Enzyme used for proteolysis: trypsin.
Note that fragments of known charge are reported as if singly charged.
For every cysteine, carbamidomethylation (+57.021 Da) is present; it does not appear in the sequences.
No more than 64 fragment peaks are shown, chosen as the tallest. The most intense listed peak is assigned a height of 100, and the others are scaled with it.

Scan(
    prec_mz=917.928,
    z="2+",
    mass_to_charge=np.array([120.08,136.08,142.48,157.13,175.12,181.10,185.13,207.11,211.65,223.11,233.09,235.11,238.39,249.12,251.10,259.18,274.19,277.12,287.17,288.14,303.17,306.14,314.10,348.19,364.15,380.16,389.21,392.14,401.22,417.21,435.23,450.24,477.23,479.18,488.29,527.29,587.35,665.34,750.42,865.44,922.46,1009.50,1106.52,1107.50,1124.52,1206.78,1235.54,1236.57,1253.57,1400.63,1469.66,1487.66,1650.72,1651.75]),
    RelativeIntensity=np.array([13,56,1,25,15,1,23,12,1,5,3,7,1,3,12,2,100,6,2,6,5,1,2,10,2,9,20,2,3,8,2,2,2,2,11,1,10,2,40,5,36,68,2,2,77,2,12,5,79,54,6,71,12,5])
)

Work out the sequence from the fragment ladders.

Precursor: m/z 917.928; charge: 2+; neutral mass: 1833.841 Da.

y series read C-terminus first; origin at water plus a proton (19.018):
y1 175.12: +156.10 = R
y2 274.19: +99.07 = V
y3 389.21: +115.02 = D
y4 488.29: +99.08 = V
y5 587.35: +99.06 = V
y6 750.42: +163.07 = Y
y7 865.44: +115.02 = D
y8 922.46: +57.02 = G
y9 1009.50: +87.04 = S
y10 1124.52: +115.02 = D
y11 1253.57: +129.05 = E
y12 1400.63: +147.06 = F
y13 1487.66: +87.03 = S
y14 1650.72: +163.06 = Y
Interval from the last y ion to the full peptide (MH+): 184.13 = a mass that would fit A + L/I

b series, reading in from the N-terminus, initial value a proton (1.007):
b2 185.13: +184.12 = a mass that would fit A + L/I
b3 348.19: +163.06 = Y
b4 435.23: +87.04 = S

Sequence with mass gaps: (184.12 Da)YSFEDSGDYVVDVR.

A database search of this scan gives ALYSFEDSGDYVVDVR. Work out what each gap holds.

- AL: calculated 184.121, observed 184.12
Whole peptide: calculated 1833.842 Da, measured 1833.841.

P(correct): 0.99
Fragment annotation:
- 120.08: imm. F
- 136.08: imm. Y
- 157.13: a2
- 175.12: y1
- 185.13: b2
- 207.11: int. SF-CO
- 223.11: int. YS-CO
- 233.09: int. YS-H2O
- 235.11: int. SF
- 249.12: int. FE-CO
- 251.10: int. YS
- 274.19: y2
- 277.12: int. FE
- 348.19: b3
- 364.15: int. SFE
- 389.21: y3
- 392.14: int. FED
- 417.21: b4-H2O
- 435.23: b4
- 479.18: int. SFED
- 488.29: y4
- 587.35: y5
- 750.42: y6
- 865.44: y7
- 922.46: y8
- 1009.50: y9
- 1106.52: y10-H2O
- 1107.50: y10-NH3
- 1124.52: y10
- 1235.54: y11-H2O
- 1253.57: y11
- 1400.63: y12
- 1469.66: y13-H2O
- 1487.66: y13
- 1650.72: y14